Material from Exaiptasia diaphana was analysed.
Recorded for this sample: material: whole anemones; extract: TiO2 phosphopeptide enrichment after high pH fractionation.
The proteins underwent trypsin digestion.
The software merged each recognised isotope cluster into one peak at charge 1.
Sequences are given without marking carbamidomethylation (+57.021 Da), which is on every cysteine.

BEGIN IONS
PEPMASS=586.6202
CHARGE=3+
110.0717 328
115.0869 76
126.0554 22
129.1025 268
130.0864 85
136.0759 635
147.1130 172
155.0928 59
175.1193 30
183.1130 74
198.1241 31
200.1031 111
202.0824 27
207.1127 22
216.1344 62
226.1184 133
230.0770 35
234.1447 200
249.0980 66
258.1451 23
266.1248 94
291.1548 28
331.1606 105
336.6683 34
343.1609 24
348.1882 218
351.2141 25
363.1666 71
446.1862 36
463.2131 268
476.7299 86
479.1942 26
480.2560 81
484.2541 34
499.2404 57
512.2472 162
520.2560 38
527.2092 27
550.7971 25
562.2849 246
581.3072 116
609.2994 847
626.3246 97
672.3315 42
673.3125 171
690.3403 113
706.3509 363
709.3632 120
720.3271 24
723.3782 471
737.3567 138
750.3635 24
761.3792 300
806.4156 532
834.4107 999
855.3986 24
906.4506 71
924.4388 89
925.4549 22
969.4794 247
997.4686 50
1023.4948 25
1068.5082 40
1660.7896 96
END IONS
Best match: PPREEPQYAQVDNSK
Confidence in the match: very strong, 99%
Intensity explained: 79%
Bond coverage: 13 of 14
Taxon: Exaiptasia diaphana
Residues whose order the peaks leave open: P2-R3
Assigned peaks: y1-H2O 129.1025, y1-NH3 130.0864, Imm-Y 136.0759, y1 147.1130, int PQ-CO 198.1241, int AQ 200.1031, int NS 202.0824, y2-H2O 216.1344, int PQ 226.1184, int DN 230.0770, y2 234.1447, y3-NH3 331.1606, y6-H2O++ 336.6683, int QVD 343.1609, y3 348.1882, b3 351.2141, int QYA 363.1666, y4-NH3 446.1862, y4 463.2131, b4 480.2560, b8++ 499.2404, int PREE 512.2472, y5 562.2849, a5 581.3072, b5 609.2994, y6-H2O 672.3315, y6-NH3 673.3125, y6 690.3403, b6 706.3509, int PREEPQ 737.3567, y7 761.3792, a7 806.4156, b7 834.4107, y8 924.4388, a8 969.4794, b8 997.4686, b9 1068.5082, y14 1660.7896